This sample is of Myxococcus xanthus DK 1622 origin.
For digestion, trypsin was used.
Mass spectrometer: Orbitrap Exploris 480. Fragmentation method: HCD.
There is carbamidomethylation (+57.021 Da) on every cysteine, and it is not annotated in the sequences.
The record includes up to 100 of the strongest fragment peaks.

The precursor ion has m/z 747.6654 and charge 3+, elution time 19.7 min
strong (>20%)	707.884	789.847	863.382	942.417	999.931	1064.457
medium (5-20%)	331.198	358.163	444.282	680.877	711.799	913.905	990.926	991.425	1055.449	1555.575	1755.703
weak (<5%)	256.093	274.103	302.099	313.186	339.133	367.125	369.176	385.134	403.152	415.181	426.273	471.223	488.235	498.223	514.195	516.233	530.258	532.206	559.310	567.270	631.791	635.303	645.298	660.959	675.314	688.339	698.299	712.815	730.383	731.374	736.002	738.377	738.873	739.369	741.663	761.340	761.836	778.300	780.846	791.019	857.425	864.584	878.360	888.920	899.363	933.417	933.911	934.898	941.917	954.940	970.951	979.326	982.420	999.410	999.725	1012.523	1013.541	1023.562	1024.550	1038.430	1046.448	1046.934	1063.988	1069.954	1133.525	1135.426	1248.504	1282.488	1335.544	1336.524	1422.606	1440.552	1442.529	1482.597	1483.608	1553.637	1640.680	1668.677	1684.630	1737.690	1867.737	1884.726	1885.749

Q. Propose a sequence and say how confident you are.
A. IEDGTFGVCERCEEDISPK - very high

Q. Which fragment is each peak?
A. 256.093 -> int. DGT-H2O; 274.103 -> int. DGT; 302.099 -> int. EDG; 313.186 -> y3-H2O; 331.198 -> y3; 358.163 -> b3; 415.181 -> b4; 426.273 -> y4-H2O; 444.282 -> y4; 488.235 -> a5; 498.223 -> b5-H2O; 516.233 -> b5; 559.310 -> y5; 567.270 -> y9²⁺; 631.791 -> y10²⁺; 645.298 -> b6-H2O; 688.339 -> y6; 711.799 -> y11²⁺; 741.663 -> p-H2O³⁺; 761.340 -> y12²⁺; 761.836 -> y12²⁺ isotope; 780.846 -> y13-H2O²⁺; 789.847 -> y13²⁺; 863.382 -> y14²⁺; 899.363 -> b15²⁺; 913.905 -> y15²⁺; 933.417 -> y16-H2O²⁺; 933.911 -> y16-NH3²⁺; 942.417 -> y16²⁺; 990.926 -> y17-H2O²⁺; 991.425 -> y17-NH3²⁺; 999.410 -> b17²⁺; 999.931 -> y17²⁺; 1055.449 -> y18-H2O²⁺; 1064.457 -> y18²⁺; 1133.525 -> y9; 1422.606 -> y11; 1553.637 -> b13

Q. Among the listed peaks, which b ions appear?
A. b3, b4, b5, b13, b15 and b17.

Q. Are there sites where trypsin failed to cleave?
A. Yes; the enzyme missed 1, after R11.

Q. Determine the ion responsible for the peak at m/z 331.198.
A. That peak, m/z 331.198, is y3: the last 3 residues (SPK), charge 1+.

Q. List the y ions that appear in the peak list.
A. y3, y4, y5, y6, y9, y10, y11, y12, y13, y14, y15, y16, y17 and y18.